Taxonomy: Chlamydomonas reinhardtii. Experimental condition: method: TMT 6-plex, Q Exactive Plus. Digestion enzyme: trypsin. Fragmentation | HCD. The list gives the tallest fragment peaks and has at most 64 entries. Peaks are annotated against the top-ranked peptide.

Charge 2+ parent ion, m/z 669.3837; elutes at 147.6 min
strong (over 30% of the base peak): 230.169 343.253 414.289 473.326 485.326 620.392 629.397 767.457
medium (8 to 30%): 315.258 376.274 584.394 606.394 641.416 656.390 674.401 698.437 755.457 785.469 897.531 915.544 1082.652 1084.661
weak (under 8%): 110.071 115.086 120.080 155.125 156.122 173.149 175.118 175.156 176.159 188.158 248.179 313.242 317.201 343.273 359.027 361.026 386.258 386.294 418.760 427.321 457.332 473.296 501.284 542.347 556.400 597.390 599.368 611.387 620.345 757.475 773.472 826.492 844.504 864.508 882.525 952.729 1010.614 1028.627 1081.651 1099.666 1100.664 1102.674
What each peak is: whole tag at 230.169 | a1 at 315.258 | b1 at 343.253 | y1 at 376.274 | a2 at 386.294 | b2 at 414.289 | a3 at 457.332 | y2 at 473.326 | b3 at 485.326 | y3-H3PO4 at 542.347 | a4 at 556.400 | b4 at 584.394 | y4-H3PO4 at 599.368 | prec-H3PO4++ at 620.392 | b5 at 641.416 | y5-H3PO4 at 656.390 | b6 at 698.437 | y6-H3PO4 at 755.457 | b7-H3PO4 at 767.457 | y7-H3PO4 at 826.492 | b8-H3PO4 at 864.508 | y8-H3PO4 at 897.531
Peptide matches:
1. (+229.16)-LAAVGGS(+79.97)PK(+229.16) - 99%
Modifications: a TMT 6/10/11-plex tag on the N-terminus, phosphorylation on S7 and a TMT 6/10/11-plex tag on K9 | Molecular formula: C51[13C]8H103N12[15N]2O18P | Monoisotopic mass: 1336.7521 Da | Mass error: +0.5 ppm | Explained intensity: 73% | Bonds covered: 8 of 8 | Species: Chlamydomonas reinhardtii | Neutral mass: 1336.753 Da